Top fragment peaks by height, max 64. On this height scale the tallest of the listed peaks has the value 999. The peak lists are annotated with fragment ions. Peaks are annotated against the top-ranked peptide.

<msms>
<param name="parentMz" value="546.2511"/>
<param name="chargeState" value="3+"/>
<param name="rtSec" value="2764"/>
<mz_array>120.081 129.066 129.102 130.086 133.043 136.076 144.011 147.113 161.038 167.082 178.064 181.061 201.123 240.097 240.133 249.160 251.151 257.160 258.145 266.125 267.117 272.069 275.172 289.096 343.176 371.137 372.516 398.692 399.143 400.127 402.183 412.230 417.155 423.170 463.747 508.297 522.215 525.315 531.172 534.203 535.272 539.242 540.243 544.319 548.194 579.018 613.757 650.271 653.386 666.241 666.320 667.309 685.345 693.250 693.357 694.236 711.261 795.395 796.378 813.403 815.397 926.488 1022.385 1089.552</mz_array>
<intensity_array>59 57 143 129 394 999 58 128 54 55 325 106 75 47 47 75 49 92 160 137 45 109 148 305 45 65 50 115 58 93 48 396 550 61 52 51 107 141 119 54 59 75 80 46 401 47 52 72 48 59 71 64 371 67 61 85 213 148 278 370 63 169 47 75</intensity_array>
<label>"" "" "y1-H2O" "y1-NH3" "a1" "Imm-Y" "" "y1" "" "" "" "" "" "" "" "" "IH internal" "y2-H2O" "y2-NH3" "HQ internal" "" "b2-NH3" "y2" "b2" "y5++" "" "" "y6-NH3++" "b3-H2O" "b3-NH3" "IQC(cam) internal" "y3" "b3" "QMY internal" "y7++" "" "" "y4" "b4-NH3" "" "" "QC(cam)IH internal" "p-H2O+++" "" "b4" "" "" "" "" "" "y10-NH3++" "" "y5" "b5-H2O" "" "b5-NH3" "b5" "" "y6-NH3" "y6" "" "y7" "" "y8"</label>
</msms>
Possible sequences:
* C(cam)QQMYIQC(cam)IHQK, 99%
Modified residues: carbamidomethylation on C1 and carbamidomethylation on C8
Formula: C68H109N21O20S3
Theoretical neutral mass: 1635.7320 Da
Mass error: -0.3 ppm
Matched intensity: 76%
Bonds covered: 10 of 11
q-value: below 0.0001
Protein: Zinc finger SWIM domain-containing protein 8-like (LOC113500792, A0A7E5WA18)
Residues: 1589-1600
Taxon: Trichoplusia ni
Precursor neutral mass: 1635.731 Da

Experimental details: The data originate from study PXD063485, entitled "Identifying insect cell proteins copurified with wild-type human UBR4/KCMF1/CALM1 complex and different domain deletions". Organism(s): Trichoplusia ni. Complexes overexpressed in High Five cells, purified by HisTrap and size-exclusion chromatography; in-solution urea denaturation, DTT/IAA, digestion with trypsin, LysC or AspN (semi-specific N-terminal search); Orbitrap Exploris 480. Cleaved with trypsin. Spectra were acquired by HCD fragmentation; the instrument was Orbitrap Exploris 480.